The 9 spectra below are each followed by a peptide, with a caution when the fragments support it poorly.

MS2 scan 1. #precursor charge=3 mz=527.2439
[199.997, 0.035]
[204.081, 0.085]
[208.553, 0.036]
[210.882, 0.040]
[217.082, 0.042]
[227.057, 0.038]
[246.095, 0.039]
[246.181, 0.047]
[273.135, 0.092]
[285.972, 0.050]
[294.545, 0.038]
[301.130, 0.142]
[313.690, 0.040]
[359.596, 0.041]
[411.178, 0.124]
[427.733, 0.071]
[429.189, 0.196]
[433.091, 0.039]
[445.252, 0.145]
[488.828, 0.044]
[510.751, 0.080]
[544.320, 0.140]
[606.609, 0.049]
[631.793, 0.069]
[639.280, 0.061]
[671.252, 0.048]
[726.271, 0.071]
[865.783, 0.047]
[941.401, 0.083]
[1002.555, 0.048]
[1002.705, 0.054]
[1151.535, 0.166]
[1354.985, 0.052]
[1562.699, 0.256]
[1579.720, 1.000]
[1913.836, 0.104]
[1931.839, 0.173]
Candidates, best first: no confident match

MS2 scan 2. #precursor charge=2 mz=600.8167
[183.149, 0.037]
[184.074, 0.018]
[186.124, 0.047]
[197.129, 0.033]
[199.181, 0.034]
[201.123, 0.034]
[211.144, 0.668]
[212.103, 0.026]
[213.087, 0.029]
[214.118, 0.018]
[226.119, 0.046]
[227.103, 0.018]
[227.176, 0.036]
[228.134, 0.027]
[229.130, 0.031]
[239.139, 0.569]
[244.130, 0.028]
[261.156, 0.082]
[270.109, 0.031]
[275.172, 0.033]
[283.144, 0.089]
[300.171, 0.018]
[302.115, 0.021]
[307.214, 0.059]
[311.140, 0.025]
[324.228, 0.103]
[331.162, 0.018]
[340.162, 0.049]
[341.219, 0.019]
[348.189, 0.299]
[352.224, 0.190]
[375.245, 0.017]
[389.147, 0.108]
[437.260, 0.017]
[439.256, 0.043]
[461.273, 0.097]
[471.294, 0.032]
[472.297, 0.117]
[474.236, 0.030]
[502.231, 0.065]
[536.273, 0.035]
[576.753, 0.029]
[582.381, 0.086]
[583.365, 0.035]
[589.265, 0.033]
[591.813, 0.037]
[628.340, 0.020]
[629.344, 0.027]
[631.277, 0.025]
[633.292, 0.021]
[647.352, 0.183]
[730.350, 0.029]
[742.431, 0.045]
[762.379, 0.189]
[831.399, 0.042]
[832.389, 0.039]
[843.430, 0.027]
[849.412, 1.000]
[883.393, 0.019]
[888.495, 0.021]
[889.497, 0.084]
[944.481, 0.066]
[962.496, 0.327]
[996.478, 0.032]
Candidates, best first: no confident match

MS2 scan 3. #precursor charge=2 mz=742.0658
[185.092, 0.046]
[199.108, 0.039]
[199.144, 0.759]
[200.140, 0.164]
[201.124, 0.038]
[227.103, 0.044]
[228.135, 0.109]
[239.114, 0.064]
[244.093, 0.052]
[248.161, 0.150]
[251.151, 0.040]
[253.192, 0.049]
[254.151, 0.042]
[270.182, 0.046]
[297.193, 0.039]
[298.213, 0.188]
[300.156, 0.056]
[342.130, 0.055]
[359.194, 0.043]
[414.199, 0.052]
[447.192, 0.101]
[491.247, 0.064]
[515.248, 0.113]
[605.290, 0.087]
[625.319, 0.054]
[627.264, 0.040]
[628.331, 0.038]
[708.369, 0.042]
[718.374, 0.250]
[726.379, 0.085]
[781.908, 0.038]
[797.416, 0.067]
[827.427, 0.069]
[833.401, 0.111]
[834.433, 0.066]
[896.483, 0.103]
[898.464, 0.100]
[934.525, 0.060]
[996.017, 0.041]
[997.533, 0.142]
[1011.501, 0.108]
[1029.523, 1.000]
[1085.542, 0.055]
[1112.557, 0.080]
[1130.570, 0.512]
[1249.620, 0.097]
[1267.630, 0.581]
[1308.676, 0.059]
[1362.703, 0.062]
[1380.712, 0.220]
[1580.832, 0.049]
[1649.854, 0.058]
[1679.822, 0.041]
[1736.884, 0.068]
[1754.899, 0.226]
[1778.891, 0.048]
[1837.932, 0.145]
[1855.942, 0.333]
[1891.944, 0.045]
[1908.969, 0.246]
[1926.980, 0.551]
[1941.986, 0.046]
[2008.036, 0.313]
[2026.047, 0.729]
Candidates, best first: unassigned

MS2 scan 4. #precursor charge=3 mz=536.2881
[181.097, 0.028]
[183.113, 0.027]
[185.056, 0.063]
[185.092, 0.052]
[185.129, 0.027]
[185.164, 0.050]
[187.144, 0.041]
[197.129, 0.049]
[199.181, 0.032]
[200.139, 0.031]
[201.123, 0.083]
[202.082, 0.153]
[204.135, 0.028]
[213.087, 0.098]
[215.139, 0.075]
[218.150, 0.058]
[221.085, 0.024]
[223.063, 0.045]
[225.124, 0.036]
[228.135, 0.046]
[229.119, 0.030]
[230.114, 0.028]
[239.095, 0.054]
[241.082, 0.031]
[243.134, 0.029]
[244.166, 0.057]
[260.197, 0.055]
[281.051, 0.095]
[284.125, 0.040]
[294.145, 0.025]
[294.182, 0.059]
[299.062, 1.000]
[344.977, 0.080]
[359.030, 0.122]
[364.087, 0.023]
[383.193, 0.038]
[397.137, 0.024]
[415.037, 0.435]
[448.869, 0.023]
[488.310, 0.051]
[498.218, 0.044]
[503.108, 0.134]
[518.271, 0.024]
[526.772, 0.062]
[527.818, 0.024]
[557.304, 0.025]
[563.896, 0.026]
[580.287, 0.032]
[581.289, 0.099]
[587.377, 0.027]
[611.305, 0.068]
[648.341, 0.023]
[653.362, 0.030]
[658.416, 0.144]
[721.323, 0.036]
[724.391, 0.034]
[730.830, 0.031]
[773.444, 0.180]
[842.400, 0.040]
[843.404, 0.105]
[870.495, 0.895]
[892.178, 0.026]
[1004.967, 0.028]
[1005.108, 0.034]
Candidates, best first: no peptide assigned

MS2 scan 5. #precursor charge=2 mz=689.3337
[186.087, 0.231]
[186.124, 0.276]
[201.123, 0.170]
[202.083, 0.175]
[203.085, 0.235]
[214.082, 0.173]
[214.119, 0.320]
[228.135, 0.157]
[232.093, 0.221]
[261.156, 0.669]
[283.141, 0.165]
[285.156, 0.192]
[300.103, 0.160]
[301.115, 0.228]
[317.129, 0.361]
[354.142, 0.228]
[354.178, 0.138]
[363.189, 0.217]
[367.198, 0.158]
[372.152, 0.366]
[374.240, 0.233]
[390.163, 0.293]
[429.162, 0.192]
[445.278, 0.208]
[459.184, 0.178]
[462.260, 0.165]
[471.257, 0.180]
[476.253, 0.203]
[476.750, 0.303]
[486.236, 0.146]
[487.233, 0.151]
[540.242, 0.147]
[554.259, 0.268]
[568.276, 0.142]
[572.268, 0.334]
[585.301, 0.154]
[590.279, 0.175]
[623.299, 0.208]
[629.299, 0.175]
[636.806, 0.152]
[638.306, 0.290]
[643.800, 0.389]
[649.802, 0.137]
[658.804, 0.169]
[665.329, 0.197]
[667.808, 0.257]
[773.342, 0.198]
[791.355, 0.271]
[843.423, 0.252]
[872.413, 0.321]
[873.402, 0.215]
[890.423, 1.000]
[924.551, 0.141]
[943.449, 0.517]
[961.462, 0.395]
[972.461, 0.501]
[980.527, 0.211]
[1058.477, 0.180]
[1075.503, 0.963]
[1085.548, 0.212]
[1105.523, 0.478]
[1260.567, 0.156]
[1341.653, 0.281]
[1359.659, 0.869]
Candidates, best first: no peptide assigned

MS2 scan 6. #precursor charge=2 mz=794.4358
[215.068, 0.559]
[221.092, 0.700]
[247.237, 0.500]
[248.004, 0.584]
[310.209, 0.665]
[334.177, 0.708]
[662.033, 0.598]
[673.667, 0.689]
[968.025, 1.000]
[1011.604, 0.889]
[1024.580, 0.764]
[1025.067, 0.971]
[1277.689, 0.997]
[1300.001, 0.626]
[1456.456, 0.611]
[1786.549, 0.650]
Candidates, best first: no reliable match

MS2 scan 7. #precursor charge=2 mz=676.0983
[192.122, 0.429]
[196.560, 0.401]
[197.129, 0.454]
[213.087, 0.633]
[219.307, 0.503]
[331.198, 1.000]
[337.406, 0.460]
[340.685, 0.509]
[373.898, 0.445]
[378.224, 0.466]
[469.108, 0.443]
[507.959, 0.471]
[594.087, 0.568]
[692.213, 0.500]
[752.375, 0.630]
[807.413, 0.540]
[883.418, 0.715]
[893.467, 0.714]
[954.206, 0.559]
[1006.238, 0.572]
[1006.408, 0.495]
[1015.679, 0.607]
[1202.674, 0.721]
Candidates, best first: none found

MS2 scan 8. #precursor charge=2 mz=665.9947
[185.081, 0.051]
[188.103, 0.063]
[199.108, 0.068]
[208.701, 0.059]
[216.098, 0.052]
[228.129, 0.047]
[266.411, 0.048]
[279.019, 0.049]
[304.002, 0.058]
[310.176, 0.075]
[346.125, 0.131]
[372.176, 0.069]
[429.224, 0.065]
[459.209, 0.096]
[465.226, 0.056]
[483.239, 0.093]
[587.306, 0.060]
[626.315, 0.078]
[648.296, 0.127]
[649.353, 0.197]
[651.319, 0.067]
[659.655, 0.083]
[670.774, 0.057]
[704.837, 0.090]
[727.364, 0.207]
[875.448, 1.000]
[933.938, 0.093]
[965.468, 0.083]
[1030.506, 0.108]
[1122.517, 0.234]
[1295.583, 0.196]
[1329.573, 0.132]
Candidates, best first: no peptide assigned

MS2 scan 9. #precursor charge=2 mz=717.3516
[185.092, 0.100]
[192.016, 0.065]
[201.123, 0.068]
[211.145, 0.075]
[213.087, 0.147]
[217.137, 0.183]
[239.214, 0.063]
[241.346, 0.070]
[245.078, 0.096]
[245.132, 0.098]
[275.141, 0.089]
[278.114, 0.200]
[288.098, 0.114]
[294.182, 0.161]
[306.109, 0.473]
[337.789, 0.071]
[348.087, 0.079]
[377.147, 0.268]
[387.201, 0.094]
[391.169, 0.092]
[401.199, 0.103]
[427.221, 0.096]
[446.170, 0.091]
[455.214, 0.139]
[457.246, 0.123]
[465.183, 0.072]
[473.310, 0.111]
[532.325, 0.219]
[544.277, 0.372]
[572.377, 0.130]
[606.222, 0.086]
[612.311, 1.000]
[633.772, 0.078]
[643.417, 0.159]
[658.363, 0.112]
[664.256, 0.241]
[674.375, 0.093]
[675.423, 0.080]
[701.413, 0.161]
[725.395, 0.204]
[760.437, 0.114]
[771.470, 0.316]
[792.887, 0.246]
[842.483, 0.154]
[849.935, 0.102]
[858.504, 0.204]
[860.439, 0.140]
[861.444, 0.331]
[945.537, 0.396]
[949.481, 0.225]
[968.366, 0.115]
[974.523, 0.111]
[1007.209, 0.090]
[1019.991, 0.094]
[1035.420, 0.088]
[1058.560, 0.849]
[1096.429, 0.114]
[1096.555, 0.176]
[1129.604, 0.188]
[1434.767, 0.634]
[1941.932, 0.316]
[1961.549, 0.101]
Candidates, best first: unknown

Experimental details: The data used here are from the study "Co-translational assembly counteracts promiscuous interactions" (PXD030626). Organism of origin: Saccharomyces cerevisiae. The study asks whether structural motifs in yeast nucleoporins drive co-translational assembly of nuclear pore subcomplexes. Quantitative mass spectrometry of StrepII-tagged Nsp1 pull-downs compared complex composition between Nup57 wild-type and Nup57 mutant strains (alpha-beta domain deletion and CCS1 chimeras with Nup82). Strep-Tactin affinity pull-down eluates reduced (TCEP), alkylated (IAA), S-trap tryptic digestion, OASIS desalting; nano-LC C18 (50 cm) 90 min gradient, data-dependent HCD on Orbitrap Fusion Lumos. Proteins were proteolysed with trypsin. What were the spectra measured on? Orbitrap Fusion Lumos. Note that fragments of known charge are reported as if singly charged.